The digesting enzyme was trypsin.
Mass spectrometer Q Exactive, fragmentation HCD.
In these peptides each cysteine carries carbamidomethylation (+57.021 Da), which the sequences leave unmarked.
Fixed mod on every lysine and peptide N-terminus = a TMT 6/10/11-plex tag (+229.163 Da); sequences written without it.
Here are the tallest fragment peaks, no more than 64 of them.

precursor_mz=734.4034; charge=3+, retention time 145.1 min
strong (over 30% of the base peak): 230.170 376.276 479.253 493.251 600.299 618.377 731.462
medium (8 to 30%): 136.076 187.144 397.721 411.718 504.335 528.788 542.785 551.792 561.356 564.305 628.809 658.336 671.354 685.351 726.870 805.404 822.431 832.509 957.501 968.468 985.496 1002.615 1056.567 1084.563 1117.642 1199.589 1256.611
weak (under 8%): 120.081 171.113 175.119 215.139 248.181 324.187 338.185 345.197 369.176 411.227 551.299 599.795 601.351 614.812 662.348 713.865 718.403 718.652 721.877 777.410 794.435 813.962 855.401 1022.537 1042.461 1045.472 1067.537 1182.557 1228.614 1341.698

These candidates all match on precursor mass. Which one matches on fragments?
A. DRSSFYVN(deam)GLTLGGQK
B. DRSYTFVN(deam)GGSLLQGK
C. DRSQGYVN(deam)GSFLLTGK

A, peptide DRSSFYVN(deam)GLTLGGQK. b and y ions matched in the spectrum: 21 for A, 3 for B and 2 for C.

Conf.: 99%
Marked peaks: Imm-F 120.081, Imm-Y 136.076, internal-GL 171.113, internal-LT-28 187.144, internal-LT 215.139, whole tag 230.170, b4^2 338.185, b1 345.197, y1 376.276, b5^2 411.718, b6^2 493.251, y2 504.335, b7^2 542.785, y3 561.356, b8^2 600.299, y4-17 601.351, y4 618.377, b9^2 628.809, b4-17 658.336, b10^2 685.351, b11-18^2 726.870, y5 731.462, a5 794.435, b5-17 805.404, b5 822.431, y6 832.509, a6 957.501, b6-17 968.468, b6 985.496, y8 1002.615, a7 1056.567, b7-17 1067.537, b7 1084.563, y9 1117.642, b8-17 1182.557, b8 1199.589, a9 1228.614, b9 1256.611